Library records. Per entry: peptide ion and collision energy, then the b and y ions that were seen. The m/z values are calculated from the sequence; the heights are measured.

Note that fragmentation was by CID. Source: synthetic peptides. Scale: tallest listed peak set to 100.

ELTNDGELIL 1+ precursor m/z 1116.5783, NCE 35
573.251,4% = b5
630.273,6% = b6
659.361,1% = y6
759.316,7% = b7
773.404,3% = y7
872.400,31% = b8
874.452,5% = y8
985.484,100% = b9

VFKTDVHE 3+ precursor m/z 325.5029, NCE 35
148.060,2% = y1
247.144,4% = b2
296.160,3% = b5^2
364.682,15% = y6^2
384.188,3% = y3
414.224,5% = b7^2
438.217,100% = y7^2
600.262,3% = y5

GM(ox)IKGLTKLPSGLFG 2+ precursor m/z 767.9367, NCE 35
223.108,1% = y2
318.148,9% = b3
393.213,1% = y4
446.243,3% = b4
460.266,2% = y9^2
480.245,2% = y5
503.265,9% = b5
528.318,4% = b10^2
571.834,2% = b11^2
577.298,73% = y6
600.344,8% = b12^2
609.366,25% = y12^2
616.349,27% = b6
656.886,59% = b13^2
665.908,30% = y13^2
690.382,28% = y7
717.396,29% = b7
730.421,100% = b14^2
739.426,8% = y14^2
818.477,19% = y8
845.491,18% = b8
919.525,31% = y9
958.575,57% = b9
1032.609,12% = y10
1055.628,3% = b10
1089.630,67% = y11
1142.660,7% = b11
1217.725,10% = y12
1312.766,4% = b13
1330.809,2% = y13

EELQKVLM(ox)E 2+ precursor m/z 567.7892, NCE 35
259.092,17% = b2
295.096,98% = y2
364.203,3% = b6^2
372.177,8% = b3
382.205,6% = y6^2
408.180,50% = y3
438.747,42% = y7^2
494.263,39% = b8^2
500.235,19% = b4
503.268,5% = y8^2
507.248,36% = y4
628.330,9% = b5
635.343,100% = y5
727.398,19% = b6
763.402,39% = y6
840.483,34% = b7
876.486,28% = y7
987.518,9% = b8

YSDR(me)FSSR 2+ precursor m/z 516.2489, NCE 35
175.119,8% = y1
251.103,8% = b2
262.151,2% = y2
333.688,100% = y5^2
349.183,7% = y3
366.130,2% = b3
391.201,7% = y6^2
434.717,4% = y7^2
496.251,23% = y4
536.246,4% = b4
683.315,2% = b5
770.347,7% = b6
857.379,13% = b7

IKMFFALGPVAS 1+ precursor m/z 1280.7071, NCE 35
373.208,1% = y4
614.351,3% = y7
667.364,7% = b5
738.401,20% = b6
761.419,6% = y8
851.485,58% = b7
908.488,50% = y9
1005.559,5% = b9
1039.528,2% = y10
1104.627,39% = b10
1167.623,2% = y11
1175.665,100% = b11

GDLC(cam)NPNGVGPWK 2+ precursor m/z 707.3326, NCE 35
286.140,3% = b3
333.192,4% = y2
430.245,10% = y3
446.170,6% = b4
487.266,61% = y4
560.213,21% = b5
564.766,20% = y10^2
586.335,5% = y5
621.308,23% = y11^2
643.356,10% = y6
657.266,2% = b6
678.822,4% = y12^2
757.399,3% = y7
771.309,4% = b7
828.331,1% = b8
854.452,100% = y8
927.399,25% = b9
968.495,39% = y9
984.420,6% = b10
1128.526,7% = y10
1267.552,7% = b12

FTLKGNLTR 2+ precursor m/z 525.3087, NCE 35
175.119,4% = y1
249.123,6% = b2
276.167,2% = y2
344.709,24% = y6^2
389.251,2% = y3
401.251,36% = y7^2
451.775,22% = y8^2
490.302,2% = b4
503.294,12% = y4
560.315,100% = y5
688.410,44% = y6
774.451,2% = b7
801.494,24% = y7
875.499,4% = b8